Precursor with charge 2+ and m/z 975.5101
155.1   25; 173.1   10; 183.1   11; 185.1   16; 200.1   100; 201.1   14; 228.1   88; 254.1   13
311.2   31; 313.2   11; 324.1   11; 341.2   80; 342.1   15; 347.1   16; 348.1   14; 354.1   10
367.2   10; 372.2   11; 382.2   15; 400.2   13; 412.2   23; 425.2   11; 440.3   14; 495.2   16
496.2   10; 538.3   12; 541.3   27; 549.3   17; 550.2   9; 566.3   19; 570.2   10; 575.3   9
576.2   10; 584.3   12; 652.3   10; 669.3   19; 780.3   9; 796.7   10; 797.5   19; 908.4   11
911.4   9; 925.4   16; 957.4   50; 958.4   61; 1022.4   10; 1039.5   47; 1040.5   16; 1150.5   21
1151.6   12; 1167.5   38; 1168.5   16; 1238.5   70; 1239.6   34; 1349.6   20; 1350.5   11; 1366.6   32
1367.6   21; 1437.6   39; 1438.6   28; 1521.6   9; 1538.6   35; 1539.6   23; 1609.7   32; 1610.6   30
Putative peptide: NLIATAQAQNQQQTEGVK[Label:13C(6)15N(2)] 0.99
PTMs: a heavy SILAC label on K18
Calculated monoisotopic mass: 1949.0058 Da
Intensity explained: 75%
Precursor neutral mass: 1949.006 Da
Annotated peaks: 200.1: a2; 228.1: b2; 341.2: b3; 1238.5: y11; 1039.5: y9; 1437.6: y13; 1167.5: y10; 1538.6: y14; 1239.6: y11+i; 1366.6: y12; 1609.7: y15; 311.2: y3; 1610.6: y15+i; 1438.6: y13+i; 541.3: y5; 155.1: y1; 1539.6: y14+i; 412.2: b4; 1150.5: y10-NH3; 1367.6: y12+i; 1349.6: y12-NH3; 566.3: b6-H2O; 669.3: y6; 797.5: y7; 1168.5: y10+i; 1040.5: y9+i; 495.2: b5-H2O; 925.4: y8; 440.3: y4; 254.1: y2; 1151.6: y10-NH3+i; 584.3: b6; 908.4: y8-NH3; 313.2: a3; 1350.5: y12-NH3+i; 324.1: b3-NH3; 652.3: y6-NH3; 1022.4: y9-NH3; 780.3: y7-NH3; 911.4: b9

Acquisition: Species: Homo sapiens. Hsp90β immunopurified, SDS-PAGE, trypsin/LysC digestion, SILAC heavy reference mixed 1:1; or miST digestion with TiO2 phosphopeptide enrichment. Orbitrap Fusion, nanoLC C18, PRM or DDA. The instrument was Orbitrap Fusion. Fragment m/z values are accurate only to about 0.5.